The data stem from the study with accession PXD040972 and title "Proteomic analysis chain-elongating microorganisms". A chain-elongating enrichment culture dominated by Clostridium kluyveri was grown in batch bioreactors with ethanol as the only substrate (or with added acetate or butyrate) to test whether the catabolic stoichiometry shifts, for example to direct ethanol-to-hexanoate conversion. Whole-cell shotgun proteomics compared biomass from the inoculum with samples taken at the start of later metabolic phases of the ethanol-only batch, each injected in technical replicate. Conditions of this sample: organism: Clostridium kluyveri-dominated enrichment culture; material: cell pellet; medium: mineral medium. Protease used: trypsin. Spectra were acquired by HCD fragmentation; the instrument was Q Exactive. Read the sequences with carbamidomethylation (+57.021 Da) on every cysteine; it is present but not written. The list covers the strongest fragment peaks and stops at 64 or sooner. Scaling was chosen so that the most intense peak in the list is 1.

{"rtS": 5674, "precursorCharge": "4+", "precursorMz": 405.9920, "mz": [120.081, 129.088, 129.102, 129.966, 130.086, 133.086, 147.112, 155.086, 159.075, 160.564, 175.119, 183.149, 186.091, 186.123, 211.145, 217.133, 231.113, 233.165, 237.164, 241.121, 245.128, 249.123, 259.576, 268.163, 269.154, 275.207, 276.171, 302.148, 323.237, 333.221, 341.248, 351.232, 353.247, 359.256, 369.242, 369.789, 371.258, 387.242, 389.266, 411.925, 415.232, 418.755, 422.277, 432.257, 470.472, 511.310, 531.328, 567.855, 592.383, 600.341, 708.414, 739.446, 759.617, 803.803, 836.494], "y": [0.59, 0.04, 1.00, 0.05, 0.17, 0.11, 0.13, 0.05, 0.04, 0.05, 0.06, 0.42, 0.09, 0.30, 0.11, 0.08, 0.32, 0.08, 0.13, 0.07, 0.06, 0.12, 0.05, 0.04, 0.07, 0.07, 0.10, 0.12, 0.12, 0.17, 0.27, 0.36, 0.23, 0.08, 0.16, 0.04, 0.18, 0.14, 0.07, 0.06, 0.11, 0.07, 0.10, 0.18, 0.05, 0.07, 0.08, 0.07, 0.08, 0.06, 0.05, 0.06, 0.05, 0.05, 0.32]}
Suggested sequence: EFLPIGKPFGIFKK, very strong, 99%
Modified residues: none
Chemical formula: C82H125N17O17
Mass error: -3.1 ppm
Cleavages seen: 8 of 13
Stretches of unproven order: E1-P4, G6-K7, G10-I11
Interpreted peaks: {"y1": 147.112, "y2": 275.207, "y3": 422.277, "y5": 592.383, "y6": 739.446, "y7": 836.494, "y7++": 418.755, "y9++": 511.310, "y10++": 567.855, "b5": 600.341, "y1-H2O": 129.102, "y1-NH3": 130.086, "a2": 249.123, "int. PIG": 268.163, "int. PFG": 302.148, "int. PFGI": 415.232, "F immonium": 120.081}